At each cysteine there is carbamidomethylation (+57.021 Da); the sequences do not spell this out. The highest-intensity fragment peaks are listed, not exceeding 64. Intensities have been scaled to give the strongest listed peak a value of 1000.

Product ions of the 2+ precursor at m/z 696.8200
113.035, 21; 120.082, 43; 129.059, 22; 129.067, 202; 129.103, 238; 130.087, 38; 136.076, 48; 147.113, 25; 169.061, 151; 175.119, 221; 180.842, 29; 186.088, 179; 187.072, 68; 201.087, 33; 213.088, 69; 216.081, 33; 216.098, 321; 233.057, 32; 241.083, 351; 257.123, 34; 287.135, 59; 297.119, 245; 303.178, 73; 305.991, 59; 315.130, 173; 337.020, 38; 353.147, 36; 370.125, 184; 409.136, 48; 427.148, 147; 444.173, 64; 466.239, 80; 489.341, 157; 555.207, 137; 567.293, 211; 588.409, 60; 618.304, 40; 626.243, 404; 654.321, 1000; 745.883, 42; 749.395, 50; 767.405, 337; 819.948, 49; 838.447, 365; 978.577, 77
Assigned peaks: {"y1 +R": 175.12, "y2 +Q": 303.18, "y3 +Y": 466.24, "y4 +T": 567.29, "y5 +S": 654.32, "y6 +L": 767.41, "y7 +A": 838.45, "b2 +[Gln->pyro-Glu]-QE": 241.08, "b3 +E": 370.13, "b4 +G": 427.15, "b5 +Q": 555.21, "b6 +A": 626.24, "y6-H2O": 749.40, "b4-H2O": 409.14, "a2": 213.09, "int EG-H2O": 169.06, "int GQ": 186.09, "int EG": 187.07, "int GQA": 257.12, "int EGQ-H2O": 297.12, "int EGQ": 315.13, "int EEGQ": 444.17, "immonium Y": 136.08}
Call: [Gln->pyro-Glu]-QEEGQALSTYQR (90%)
Mods: cyclisation to pyroglutamate on the N-terminus | Monoisotopic mass: 1391.6317 Da | Protein: Glucokinase regulatory protein (GCKR, Q14397) | Position in protein: 62-73 | Taxon: Homo sapiens | Measured neutral mass: 1391.625 Da | Order not shown by the fragments: Q1-E2

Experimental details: Sample: Homo sapiens. The experiment used HCD for fragmentation.